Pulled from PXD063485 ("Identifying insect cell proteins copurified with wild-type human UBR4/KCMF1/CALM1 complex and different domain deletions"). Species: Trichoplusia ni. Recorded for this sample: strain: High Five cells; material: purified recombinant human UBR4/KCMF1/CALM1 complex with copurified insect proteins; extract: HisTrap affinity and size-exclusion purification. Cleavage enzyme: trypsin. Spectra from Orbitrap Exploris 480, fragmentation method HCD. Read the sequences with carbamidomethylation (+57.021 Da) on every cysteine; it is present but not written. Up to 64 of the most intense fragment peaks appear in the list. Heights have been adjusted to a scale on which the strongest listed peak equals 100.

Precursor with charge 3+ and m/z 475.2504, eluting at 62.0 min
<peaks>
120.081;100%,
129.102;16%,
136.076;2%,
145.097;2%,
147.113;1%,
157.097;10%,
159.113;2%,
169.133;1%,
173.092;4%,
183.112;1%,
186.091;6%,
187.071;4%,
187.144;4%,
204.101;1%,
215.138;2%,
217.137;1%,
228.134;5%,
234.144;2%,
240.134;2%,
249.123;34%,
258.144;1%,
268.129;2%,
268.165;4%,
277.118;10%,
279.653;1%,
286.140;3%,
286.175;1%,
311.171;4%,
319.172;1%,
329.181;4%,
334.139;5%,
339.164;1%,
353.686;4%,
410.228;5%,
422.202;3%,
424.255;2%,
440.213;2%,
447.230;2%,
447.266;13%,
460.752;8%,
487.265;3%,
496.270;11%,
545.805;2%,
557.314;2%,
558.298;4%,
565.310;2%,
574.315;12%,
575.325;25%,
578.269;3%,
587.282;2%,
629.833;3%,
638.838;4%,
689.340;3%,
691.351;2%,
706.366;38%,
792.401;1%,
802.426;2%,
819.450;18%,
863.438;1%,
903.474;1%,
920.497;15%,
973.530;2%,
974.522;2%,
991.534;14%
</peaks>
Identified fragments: 147.113 is y1 +K, 234.144 is y2 +S, 447.266 is y4 +GR, 575.325 is y5 +Q, 706.366 is y6 +M, 353.686 is y6++, 819.450 is y7 +L, 410.228 is y7++, 920.497 is y8 +T, 460.752 is y8++, 991.534 is y9 +A, 496.270 is y9++, 545.805 is y10++ +V, 574.315 is y11++ +G, 638.838 is y12++ +E, 277.118 is b2 +FE, 334.139 is b3 +G, 129.102 is y1-H2O, 557.314 is y5-H2O, 558.298 is y5-NH3, 279.653 is y5-NH3++, 689.340 is y6-NH3, 802.426 is y7-NH3, 903.474 is y8-NH3, 973.530 is y9-H2O, 487.265 is y9-H2O++, 565.310 is y11-H2O++, 629.833 is y12-H2O++, 587.282 is b6-H2O, 249.123 is a2, 145.097 is internal AT-CO, 157.097 is internal GV, 173.092 is internal AT, 187.071 is internal EG, 187.144 is internal TL-CO, 215.138 is internal TL, 228.134 is internal GVA, 268.129 is internal EGV-H2O, 268.165 is internal ATL-H2O, 286.140 is internal EGV, 286.175 is internal ATL, 329.181 is internal GVAT, 120.081 is immonium F
Ranking: {"FEGVATLMQGRSK": "very high, 99%"}
PTMs: none; Chemical formula: C61H102N18O19S; Calculated mass: 1422.7289 Da; Precursor error: +0.3 ppm; Bonds covered: 11 of 12; Organism: Trichoplusia ni; Stretches of unproven order: G10-R11